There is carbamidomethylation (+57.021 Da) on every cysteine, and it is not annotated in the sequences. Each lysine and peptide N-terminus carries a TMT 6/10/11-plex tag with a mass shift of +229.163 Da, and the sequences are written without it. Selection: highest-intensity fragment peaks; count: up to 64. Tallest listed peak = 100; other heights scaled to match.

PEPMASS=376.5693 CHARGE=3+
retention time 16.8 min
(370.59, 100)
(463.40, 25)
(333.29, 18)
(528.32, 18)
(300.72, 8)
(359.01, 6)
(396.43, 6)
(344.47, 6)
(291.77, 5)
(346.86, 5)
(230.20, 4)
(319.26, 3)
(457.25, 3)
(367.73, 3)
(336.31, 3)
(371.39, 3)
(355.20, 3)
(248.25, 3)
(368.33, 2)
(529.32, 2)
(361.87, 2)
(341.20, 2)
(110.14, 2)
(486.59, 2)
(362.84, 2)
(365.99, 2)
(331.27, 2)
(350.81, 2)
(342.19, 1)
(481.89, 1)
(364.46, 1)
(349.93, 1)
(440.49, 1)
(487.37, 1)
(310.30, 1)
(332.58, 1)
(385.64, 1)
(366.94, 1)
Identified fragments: y(2) +SK = 463.40 | y(3)^2 +H = 300.72 | y(4)^2 +A = 336.31 | b(3) +AGV = 457.25 | b(4) +A = 528.32 | b(5)^2 +H = 333.29 | prec-H2O^3 = 370.59 | immonium H = 110.14 | b(4) isotope = 529.32
Proposed peptides: {"AGVAHSK": "90%"}
Elemental formula: C44[13C]8H88N12[15N]2O13; Calculated mass: 1126.6864 Da; Matched intensity: 70%; Backbone bonds with an ion: 3 of 6; Source protein: Mediator of RNA polymerase II transcription subunit 15 (Med15, Q924H2); Protein positions: 30-36

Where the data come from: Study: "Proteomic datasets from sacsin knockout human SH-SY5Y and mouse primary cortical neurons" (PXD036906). The sample analysed here came from Mus musculus. Digestion: trypsin. Fragmented using CID. Fragments were measured at unit resolution, so match them within 0.5 m/z.